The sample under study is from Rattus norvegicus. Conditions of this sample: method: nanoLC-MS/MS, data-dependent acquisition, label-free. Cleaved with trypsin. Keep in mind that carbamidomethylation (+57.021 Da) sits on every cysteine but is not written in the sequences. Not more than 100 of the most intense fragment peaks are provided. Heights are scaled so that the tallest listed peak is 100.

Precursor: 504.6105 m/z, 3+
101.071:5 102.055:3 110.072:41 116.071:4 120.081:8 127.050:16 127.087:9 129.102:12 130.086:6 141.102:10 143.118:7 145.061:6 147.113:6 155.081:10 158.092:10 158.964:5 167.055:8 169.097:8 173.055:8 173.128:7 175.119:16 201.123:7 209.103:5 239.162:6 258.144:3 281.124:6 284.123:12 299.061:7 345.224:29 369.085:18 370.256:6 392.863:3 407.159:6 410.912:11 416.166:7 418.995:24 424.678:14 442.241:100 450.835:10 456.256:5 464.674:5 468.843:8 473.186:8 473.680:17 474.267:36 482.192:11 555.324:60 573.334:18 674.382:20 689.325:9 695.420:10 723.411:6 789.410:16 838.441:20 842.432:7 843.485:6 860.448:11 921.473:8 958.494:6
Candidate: RGIDLPADTVEGLR
Probability: 99%
Also possible: none
PTMs: none
Calculated mass: 1510.8104 Da
Error: -0.5 ppm
Protein match: Adenosine deaminase (Ada, Q920P6)
Residues: 34-47
Protein's organism: Rattus norvegicus
Precursor neutral mass: 1510.810 Da
Stretches of unproven order: R1-D4, G12-L13
Labelled peaks:
- 102.055: Imm-E
- 141.102: internal PA-CO
- 158.092: y1-NH3
- 169.097: internal PA
- 173.128: internal TV-CO
- 175.119: y1
- 201.123: internal TV
- 284.123: internal PAD
- 345.224: y3
- 442.241: b4
- 456.256: y4-H2O
- 474.267: y4
- 555.324: b5
- 573.334: y5
- 674.382: y6
- 695.420: a7
- 723.411: b7
- 789.410: y7
- 838.441: b8
- 842.432: y8-H2O
- 860.448: y8
- 921.473: b9-H2O